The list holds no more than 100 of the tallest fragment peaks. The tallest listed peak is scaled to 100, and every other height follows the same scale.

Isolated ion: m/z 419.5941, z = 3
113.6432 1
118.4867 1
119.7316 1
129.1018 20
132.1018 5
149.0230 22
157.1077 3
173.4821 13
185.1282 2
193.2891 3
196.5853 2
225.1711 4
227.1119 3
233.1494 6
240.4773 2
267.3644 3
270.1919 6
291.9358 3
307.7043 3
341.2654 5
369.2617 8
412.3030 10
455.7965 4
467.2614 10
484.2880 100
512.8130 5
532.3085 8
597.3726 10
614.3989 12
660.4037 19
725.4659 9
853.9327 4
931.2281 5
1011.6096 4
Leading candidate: RLVDIKKGNTL
How sure: 99%
Runners-up: n/a
Explained intensity: 62% | Backbone bonds with an ion: 8 of 10 | Source protein: Ubiquitin-conjugating enzyme E2 Q1 (UBE2Q1, Q7Z7E8) | Residues: 134-144 | Taxon: Homo sapiens
Fragment ions: 132.1018 -> y1 | 233.1494 -> y2 | 532.3085 -> y5 | 660.4037 -> y6 | 270.1919 -> b2 | 369.2617 -> b3 | 484.2880 -> b4 | 597.3726 -> b5 | 725.4659 -> b6 | 455.7965 -> b8++ | 512.8130 -> b9++ | 467.2614 -> b4-NH3 | 341.2654 -> a3

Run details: The material is from Homo sapiens. Conditions of this sample: run type: fraction series; strain: SK-N-MC expressing HLA-A*02:01; material: cells; health: Ewing sarcoma; treatment: untreated; extract: HLA class I peptides (bb7.2 immunoprecipitation); fraction: 5. No protease digestion was performed before the peptides were measured. Recorded on Orbitrap Fusion.